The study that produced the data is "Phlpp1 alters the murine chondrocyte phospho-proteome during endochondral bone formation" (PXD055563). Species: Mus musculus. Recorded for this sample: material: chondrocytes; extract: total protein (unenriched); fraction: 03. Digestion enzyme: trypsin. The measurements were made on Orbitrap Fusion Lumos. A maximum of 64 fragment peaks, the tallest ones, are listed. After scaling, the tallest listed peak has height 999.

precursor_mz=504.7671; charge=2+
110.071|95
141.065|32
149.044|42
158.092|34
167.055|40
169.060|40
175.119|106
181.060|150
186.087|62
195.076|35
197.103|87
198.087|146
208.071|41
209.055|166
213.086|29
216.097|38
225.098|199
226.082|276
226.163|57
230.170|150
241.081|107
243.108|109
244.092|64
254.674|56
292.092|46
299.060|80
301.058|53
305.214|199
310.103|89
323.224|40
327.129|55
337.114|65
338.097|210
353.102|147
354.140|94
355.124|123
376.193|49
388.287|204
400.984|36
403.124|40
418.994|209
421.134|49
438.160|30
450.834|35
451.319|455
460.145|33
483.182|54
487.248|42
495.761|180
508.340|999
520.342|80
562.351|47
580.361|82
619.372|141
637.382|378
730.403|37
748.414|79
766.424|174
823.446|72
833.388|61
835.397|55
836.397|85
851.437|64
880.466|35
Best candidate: GQGGEEK[TMTpro], probability 0.50 or GQGEGEK[TMTpro], probability 0.40
The order of two neighbouring residues is in doubt.
Peak identities, assuming the first: {"451.319": "y1 +K[TMTpro]", "580.361": "y2 +E", "766.424": "y4 +GE", "823.446": "y5 +G", "186.087": "b2 +GQ", "243.108": "b3 +G", "562.351": "y2-H2O", "748.414": "y4-H2O", "169.060": "b2-NH3", "225.098": "b3-H2O", "226.082": "b3-NH3", "158.092": "a2", "495.761": "parent-H2O++", "244.092": "internal-GGE", "305.214": "intact tag"}